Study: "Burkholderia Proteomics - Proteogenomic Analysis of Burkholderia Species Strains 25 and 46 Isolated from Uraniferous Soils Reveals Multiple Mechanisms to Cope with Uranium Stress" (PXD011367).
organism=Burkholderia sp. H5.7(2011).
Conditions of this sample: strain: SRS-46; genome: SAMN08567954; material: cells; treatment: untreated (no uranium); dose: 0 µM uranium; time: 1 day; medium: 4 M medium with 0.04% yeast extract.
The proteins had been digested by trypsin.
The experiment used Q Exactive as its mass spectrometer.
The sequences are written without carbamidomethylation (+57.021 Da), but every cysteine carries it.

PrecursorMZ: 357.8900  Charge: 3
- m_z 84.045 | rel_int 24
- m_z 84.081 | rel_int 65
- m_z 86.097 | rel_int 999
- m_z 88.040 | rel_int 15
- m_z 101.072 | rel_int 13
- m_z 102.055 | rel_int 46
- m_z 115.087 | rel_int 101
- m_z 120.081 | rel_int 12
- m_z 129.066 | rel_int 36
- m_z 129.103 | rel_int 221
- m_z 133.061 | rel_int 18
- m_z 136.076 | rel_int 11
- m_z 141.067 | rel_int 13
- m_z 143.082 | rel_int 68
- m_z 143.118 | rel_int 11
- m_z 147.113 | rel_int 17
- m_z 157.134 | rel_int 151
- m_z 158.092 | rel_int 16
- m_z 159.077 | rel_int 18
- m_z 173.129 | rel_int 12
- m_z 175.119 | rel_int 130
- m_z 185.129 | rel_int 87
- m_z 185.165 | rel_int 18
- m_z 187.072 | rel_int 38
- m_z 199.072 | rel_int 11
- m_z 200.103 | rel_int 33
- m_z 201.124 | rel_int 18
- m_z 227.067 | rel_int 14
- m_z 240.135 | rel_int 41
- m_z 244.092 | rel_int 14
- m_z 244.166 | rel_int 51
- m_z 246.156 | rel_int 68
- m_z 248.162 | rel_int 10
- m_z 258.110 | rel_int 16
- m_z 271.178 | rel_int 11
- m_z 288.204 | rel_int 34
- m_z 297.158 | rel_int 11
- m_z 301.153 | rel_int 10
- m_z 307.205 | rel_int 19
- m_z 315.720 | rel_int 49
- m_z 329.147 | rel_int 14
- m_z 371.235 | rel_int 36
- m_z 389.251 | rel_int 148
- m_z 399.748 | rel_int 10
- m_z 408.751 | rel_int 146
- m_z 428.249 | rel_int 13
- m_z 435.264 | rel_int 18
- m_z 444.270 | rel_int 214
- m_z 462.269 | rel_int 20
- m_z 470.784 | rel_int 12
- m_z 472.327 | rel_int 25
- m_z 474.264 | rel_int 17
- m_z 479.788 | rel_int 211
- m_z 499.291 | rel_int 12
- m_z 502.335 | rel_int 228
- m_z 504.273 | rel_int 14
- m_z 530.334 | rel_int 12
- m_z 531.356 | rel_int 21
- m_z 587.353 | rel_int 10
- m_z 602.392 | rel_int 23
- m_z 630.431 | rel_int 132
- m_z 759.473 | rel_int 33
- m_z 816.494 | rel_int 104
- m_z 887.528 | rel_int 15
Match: IAAGEKLTLR, 99%
Modified residues: none; Theoretical neutral mass: 1070.6448 Da; Error: +3.1 ppm; Intensity explained: 80%; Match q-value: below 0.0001; Residues the ladder does not order: none
Fragment matches: 84.05 E-H2O immonium, 84.08 K-NH3 immonium, 86.10 L/I immonium, 101.07 AG-CO internal, 102.06 E immonium, 115.09 AA-CO internal, 129.07 AG internal, 143.08 AA internal, 157.13 a2, 158.09 y1-NH3, 159.08 GE-CO internal, 175.12 y1, 185.13 b2, 187.07 GE internal, 200.10 AAG internal, 258.11 AGE internal, 271.18 y2-NH3, 288.20 y2, 307.21 y5-NH3++, 315.72 y5++, 329.15 AAGE internal, 389.25 y3, 399.75 y7-H2O++, 408.75 y7++, 428.25 GEKL internal, 435.26 y8-H2O++, 444.27 y8++, 470.78 y9-H2O++, 479.79 y9++, 502.34 y4, 630.43 y5, 759.47 y6, 816.49 y7, 887.53 y8